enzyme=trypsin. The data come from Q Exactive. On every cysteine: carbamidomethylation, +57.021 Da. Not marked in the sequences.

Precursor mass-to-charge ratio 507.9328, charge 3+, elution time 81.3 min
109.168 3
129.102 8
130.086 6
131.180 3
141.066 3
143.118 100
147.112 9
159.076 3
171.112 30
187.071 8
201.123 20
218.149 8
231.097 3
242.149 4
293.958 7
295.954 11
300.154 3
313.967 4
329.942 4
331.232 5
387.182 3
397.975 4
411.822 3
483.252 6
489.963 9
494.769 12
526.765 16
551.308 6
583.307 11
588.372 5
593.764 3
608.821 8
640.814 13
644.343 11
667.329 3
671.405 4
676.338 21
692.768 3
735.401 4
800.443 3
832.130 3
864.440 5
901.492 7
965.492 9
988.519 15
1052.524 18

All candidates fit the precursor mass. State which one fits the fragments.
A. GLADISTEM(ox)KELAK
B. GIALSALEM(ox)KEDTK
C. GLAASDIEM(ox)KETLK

The answer is A, GLADISTEM(ox)KELAK. The b and y ion matches total 15 for A, 5 for B and 5 for C.

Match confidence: firm
Peak identities:
- y1-H2O, 129.102
- y1-NH3, 130.086
- a2, 143.118
- y1, 147.112
- int(AD-CO), 159.076
- b2, 171.112
- int(AD), 187.071
- y2-NH3, 201.123
- y2, 218.149
- int(TE), 231.097
- b3, 242.149
- int(LAD), 300.154
- y3, 331.232
- int(ADIS), 387.182
- y8++, 483.252
- y9-CH4SO++, 494.769
- y9++, 526.765
- y10-CH4SO++, 551.308
- y10++, 583.307
- y5, 588.372
- y11-CH4SO++, 608.821
- y11++, 640.814
- y12-CH4SO++, 644.343
- y12-H2O++, 667.329
- y6-CH4SO, 671.405
- y12++, 676.338
- y6, 735.401
- y7-CH4SO, 800.443
- y7, 864.440
- y8-CH4SO, 901.492
- y8, 965.492
- y9-CH4SO, 988.519
- y9, 1052.524